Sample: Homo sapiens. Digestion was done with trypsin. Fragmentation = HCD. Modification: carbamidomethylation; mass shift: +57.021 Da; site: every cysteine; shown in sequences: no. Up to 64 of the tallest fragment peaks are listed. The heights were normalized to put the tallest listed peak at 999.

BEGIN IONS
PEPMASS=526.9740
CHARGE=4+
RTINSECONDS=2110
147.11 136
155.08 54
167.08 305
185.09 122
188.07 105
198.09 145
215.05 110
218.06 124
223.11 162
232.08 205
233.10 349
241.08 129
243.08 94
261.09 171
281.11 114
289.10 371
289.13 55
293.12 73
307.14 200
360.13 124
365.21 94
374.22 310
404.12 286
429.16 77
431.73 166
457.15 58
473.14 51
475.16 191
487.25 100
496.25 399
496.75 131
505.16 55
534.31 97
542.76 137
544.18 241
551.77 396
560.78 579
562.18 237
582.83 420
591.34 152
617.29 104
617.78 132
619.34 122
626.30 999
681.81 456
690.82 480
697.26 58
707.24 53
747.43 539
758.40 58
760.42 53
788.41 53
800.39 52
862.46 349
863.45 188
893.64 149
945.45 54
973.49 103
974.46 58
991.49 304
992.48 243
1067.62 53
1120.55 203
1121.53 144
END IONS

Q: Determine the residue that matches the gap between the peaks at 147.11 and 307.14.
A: Gap 160.03: cysteine (C) with carbamidomethylation, residue mass 160.03.

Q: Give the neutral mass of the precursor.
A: Evaluating 4 × (m/z − 1.00728) gives 2103.867 Da.

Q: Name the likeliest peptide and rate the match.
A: ACGADSYEMEEDGVRKCK
Match confidence: 99%
Not ruled out: nothing close

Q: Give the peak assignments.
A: 626.30 y10^2+, 560.78 y9^2+, 747.43 y6, 690.82 y11^2+, 681.81 y11-H2O^2+, 496.25 y8^2+, 551.77 y9-H2O^2+, 289.10 b3, 233.10 internal EM-CO, 862.46 y7, 374.22 y6^2+, 991.49 y8, 404.12 internal CGAD, 544.18 b6-H2O, 232.08 b2, 1120.55 y9, 307.14 y2, 475.16 b5, 261.09 internal EM, 431.73 y7^2+, 591.34 y4, 147.11 y1, 617.78 y10-NH3^2+, 218.06 internal CG, 360.13 b4, 617.29 y10-H2O^2+, 973.49 y8-H2O, 487.25 y8-H2O^2+, 243.08 internal EM-H2O, 293.12 internal YE, 974.46 y8-NH3, 457.15 b5-H2O, 505.16 internal MEED, 707.24 b7-H2O

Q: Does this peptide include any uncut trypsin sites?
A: Total missed: 2 (after R15 and K16).

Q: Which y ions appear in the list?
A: y1, y2, y4, y6, y7, y8, y9, y10 and y11.